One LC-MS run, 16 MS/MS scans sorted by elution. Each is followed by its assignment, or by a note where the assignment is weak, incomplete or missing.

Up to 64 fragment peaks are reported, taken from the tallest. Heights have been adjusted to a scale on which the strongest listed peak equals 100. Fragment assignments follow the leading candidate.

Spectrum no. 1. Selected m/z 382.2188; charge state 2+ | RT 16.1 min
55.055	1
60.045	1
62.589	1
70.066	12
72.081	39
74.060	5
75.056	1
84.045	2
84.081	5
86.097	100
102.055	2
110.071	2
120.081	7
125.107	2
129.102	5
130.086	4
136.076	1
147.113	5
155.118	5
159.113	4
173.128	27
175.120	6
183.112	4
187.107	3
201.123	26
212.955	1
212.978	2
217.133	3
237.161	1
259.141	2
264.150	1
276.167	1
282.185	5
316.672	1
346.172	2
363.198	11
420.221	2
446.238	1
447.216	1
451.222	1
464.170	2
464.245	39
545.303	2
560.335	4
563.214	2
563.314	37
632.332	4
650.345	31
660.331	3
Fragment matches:
- S immonium, 60.045
- V immonium, 72.081
- T immonium, 74.060
- L/I immonium, 86.097
- SV-CO internal, 159.113
- a2, 173.128
- y1, 175.120
- b2-H2O, 183.112
- SV internal, 187.107
- b2, 201.123
- y2-NH3, 259.141
- y2, 276.167
- y6-H2O²⁺, 316.672
- y3-NH3, 346.172
- y3, 363.198
- y4-H2O, 446.238
- y4-NH3, 447.216
- y4, 464.245
- y5-H2O, 545.303
- y5, 563.314
- y6-H2O, 632.332
- y6, 650.345
Candidates: {"LSVTSTR": "high"}
Modified residues: none | Monoisotopic mass: 762.4236 Da

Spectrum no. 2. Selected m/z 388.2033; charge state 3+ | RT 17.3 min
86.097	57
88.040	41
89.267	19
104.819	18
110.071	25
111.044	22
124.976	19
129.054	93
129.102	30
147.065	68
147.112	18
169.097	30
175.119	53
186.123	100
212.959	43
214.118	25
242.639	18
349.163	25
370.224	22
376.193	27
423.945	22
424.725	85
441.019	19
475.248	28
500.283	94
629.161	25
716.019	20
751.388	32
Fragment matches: none
Candidates: unidentified

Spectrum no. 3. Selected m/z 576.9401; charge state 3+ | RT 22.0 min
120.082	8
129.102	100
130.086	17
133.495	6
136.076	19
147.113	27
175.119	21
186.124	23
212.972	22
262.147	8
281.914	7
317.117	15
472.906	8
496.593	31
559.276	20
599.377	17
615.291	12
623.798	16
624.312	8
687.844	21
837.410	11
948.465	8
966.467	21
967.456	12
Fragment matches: none
Candidates: unidentified

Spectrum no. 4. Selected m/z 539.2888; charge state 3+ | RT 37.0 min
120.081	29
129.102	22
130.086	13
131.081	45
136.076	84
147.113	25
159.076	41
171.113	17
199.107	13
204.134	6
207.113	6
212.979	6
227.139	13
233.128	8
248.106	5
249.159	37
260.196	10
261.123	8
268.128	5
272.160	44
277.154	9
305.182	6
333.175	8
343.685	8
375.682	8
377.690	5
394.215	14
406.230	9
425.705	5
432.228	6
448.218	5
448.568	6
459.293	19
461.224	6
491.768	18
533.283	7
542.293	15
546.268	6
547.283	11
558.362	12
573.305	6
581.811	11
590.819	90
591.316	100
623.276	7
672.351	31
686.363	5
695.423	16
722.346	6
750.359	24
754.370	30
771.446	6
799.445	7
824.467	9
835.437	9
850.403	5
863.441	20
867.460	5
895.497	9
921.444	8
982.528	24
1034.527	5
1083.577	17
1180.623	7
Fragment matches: none
Candidates: no reliable match
A peptide near this m/z would explain some peaks: SAIYPTSAEHVGAALK, charge 3, m/z 538.96; its peaks: y1 147.113, b2 159.076, y2 260.196, b3 272.160, y5 459.293, y6 558.362, y7 695.423, y8 824.467, y9 895.497, y10 982.528, y11 1083.577

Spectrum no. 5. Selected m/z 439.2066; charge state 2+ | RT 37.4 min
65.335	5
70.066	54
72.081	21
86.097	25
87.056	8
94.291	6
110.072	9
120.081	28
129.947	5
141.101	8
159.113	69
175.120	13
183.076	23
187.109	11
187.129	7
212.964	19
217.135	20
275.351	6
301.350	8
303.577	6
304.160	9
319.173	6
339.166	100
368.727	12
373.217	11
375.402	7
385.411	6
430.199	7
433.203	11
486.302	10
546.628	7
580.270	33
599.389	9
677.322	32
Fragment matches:
- P immonium, 70.066
- F immonium, 120.081
- y1, 175.120
- b2-H2O, 183.076
- y2, 304.160
- y5²⁺, 339.166
- parent-H2O²⁺, 430.199
- y3, 433.203
- y4, 580.270
- y5, 677.322
Candidates: {"(+42.01)-SAPFEER": "fairly high"}
Modified residues: acetylation on the N-terminus | Monoisotopic mass: 876.3977 Da | From protein: NudC domain-containing protein 2 (NUDCD2, Q32KU8) | Residues: 2-8

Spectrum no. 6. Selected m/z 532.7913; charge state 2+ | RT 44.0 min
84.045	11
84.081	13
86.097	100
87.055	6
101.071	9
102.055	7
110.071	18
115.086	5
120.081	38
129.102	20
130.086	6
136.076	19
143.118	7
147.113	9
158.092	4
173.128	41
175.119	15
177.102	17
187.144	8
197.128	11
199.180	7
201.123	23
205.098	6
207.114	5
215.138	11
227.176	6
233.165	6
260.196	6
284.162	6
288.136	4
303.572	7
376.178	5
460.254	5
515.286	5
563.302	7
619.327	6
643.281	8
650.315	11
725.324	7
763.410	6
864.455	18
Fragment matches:
- L/I immonium, 86.097
- F immonium, 120.081
- y1-NH3, 158.092
- a2, 173.128
- y1, 175.119
- TI-CO internal, 187.144
- TI-H2O internal, 197.128
- b2, 201.123
- TI internal, 215.138
- b3-H2O, 284.162
- y7, 763.410
- y8, 864.455
Candidates: {"TVTISPFSGR": "fairly high"}
Modified residues: none | Monoisotopic mass: 1063.5662 Da | From protein: Patatin like phospholipase domain containing 4 (PNPLA4, A0ABI0P2E4) | Residues: 248-257

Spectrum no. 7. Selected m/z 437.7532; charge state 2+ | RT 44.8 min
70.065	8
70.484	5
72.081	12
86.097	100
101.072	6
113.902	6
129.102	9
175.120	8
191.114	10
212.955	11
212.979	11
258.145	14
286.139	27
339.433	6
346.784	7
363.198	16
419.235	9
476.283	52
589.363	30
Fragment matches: none
Candidates: unassigned

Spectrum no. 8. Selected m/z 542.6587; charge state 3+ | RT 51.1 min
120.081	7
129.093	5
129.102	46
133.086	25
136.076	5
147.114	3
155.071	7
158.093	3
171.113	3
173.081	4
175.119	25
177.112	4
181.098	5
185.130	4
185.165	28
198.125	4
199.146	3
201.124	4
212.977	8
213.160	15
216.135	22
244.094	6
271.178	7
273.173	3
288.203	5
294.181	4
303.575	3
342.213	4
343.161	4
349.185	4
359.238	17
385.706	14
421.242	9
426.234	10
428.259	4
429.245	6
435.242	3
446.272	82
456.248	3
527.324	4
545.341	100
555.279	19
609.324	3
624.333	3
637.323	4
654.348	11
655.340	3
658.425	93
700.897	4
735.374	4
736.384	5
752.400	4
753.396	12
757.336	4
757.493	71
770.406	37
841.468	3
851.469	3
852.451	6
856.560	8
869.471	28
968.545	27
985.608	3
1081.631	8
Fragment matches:
- y1-NH3, 158.093
- y1, 175.119
- VL-CO internal, 185.165
- LS internal, 201.124
- VL internal, 213.160
- y2-NH3, 271.178
- y4²⁺, 273.173
- y2, 288.203
- b3, 342.213
- b8-H2O²⁺, 426.234
- b8²⁺, 435.242
- y4-H2O, 527.324
- y4, 545.341
- y5, 658.425
- y6, 757.493
- b8-H2O, 851.469
- b8-NH3, 852.451
- b8, 869.471
- b9, 968.545
- b10, 1081.631
Candidates: {"NVKLSVNNVLKEIR": "medium"}

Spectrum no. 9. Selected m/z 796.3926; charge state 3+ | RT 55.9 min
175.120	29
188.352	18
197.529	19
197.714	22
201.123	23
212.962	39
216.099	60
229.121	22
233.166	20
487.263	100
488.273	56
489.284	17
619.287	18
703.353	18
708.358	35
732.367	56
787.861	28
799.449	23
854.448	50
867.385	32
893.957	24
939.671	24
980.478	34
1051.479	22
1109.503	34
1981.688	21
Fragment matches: none
Candidates: unknown

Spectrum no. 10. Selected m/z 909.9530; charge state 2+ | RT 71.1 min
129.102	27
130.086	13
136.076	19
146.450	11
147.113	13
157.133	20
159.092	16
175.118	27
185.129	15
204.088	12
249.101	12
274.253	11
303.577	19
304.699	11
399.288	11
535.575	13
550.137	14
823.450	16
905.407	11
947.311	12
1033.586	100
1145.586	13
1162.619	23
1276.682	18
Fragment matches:
- a2, 157.133
- y1, 175.118
- b2, 185.129
- y6, 823.450
- y8, 1033.586
- y9-NH3, 1145.586
- y9, 1162.619
- y10, 1276.682
Candidates: {"AIDENNEPITC(+71.04)FLIR": "fairly high"}
Modified residues: propionamide on C11 | Monoisotopic mass: 1817.8982 Da | From protein: Rabankyrin-5 (ANKFY1, A0A3Q1MD15) | Residues: 756-770

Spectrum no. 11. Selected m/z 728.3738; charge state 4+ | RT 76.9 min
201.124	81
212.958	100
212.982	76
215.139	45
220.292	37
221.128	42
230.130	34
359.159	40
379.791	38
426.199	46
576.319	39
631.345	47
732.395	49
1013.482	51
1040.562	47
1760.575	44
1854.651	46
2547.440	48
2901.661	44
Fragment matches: none
Candidates: unidentified

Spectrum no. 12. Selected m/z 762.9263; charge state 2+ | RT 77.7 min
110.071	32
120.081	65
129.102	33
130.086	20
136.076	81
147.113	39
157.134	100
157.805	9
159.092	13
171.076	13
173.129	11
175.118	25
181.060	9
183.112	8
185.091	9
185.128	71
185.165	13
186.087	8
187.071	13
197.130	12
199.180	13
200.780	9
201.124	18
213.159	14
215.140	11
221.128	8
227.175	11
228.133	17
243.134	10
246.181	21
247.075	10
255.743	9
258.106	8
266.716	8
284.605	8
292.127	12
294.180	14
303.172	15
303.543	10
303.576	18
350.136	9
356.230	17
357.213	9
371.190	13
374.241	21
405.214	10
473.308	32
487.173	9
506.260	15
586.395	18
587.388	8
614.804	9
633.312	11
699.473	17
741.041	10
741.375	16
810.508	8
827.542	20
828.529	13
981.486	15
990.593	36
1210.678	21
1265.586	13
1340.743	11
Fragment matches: none
Candidates: unidentified

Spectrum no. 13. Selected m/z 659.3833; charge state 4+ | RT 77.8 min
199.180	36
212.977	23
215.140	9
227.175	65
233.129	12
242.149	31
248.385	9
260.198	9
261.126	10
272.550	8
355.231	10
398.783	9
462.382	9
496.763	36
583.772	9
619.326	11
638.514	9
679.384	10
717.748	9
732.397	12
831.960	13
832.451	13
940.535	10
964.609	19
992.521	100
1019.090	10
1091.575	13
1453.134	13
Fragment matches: none
Candidates: no peptide assigned

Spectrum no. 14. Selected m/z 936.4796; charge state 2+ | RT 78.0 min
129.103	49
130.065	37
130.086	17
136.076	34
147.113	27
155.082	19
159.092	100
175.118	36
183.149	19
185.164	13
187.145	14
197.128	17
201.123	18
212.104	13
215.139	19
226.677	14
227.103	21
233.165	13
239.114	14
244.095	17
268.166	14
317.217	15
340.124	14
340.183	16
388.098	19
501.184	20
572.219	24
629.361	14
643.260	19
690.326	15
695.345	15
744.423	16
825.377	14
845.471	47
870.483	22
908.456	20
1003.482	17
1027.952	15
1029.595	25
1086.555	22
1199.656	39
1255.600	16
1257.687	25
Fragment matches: none
Candidates: unassigned

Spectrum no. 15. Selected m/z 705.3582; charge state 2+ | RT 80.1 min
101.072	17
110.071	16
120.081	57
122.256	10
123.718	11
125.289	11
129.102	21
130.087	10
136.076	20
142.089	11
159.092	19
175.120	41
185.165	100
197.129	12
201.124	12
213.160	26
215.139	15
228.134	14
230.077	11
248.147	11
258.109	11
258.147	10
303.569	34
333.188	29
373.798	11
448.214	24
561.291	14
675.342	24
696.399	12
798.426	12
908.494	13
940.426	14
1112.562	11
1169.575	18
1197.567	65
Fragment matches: none
Candidates: not identified

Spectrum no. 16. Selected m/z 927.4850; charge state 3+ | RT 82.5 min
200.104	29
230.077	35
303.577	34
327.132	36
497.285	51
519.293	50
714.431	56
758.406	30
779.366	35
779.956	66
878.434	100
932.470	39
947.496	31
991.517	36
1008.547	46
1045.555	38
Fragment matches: none
Candidates: no confident match

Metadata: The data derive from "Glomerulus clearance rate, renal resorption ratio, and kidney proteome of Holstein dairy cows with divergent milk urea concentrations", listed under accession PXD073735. This sample is of Bos taurus origin. The study asks why Holstein dairy cows with high milk urea concentrations have lower renal clearance of urea, uric acid and creatinine. It compares renal clearance and the kidney cortex and medulla proteome of 9 high-milk-urea cows with 9 low-milk-urea cows kept on the same diet. Recorded for this sample: strain: German Holstein; material: kidney cortex and medulla; medium: total mixed ration, 15% crude protein. Proteins were cut into peptides with trypsin. The data come from Q Exactive HF.